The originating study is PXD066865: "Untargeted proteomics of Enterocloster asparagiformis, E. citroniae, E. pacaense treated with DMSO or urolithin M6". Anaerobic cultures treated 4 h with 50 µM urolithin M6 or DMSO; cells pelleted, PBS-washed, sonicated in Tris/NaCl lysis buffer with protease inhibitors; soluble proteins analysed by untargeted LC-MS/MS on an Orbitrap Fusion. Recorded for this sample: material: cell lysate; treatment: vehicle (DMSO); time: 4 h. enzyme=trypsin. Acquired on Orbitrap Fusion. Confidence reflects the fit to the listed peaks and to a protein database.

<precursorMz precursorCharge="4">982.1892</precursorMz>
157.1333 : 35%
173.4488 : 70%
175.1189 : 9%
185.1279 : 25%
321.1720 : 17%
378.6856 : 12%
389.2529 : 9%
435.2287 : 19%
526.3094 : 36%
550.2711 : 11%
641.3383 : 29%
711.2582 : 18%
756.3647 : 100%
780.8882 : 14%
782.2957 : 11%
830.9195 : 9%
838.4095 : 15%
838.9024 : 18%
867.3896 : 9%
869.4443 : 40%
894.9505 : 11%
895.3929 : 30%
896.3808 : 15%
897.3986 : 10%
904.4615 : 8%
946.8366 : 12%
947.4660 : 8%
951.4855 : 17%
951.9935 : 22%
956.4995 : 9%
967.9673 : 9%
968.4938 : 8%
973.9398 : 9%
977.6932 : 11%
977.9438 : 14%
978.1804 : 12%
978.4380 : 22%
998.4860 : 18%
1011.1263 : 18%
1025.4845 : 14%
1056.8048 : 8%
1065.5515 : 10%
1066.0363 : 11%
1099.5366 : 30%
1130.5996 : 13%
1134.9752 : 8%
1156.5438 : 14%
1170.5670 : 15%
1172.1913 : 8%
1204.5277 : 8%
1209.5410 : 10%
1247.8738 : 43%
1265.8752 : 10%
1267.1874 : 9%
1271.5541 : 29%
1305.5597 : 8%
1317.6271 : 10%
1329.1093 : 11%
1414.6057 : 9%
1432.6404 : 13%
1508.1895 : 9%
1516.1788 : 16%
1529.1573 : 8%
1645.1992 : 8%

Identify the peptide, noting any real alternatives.
LADDDDLHPYDTEDNFDQFVKDFATEIN[Deamidated]DHTIR, high

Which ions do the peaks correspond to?
157.1333  a_2+
175.1189  y_1+
185.1279  b_2+
321.1720  y_5++
378.6856  y_6++
389.2529  y_3+
435.2287  y_7++
526.3094  y_4+
550.2711  y_9++
641.3383  y_5+
756.3647  y_6+
780.8882  y_13++
867.3896  a_8+
869.4443  y_7+
894.9505  y_15-H2O++
895.3929  b_8+
967.9673  y_16++
977.6932  prec-H2O++++
977.9438  prec-NH3++++
998.4860  y_8+
1011.1263  y_25+++
1025.4845  y_17++
1056.8048  y_26+++
1099.5366  y_9+
1170.5670  y_10+
1209.5410  y_30+++
1247.8738  y_31+++
1271.5541  y_32+++
1317.6271  y_11+
1516.1788  y_25++
1529.1573  b_26++

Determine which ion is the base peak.
The ion y_6+ accounts for m/z 756.3647: the last 6 residues (NDHTIR), charge 1+.

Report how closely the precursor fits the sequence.
The m/z calculates to 982.1882, so the error is +1.0 ppm.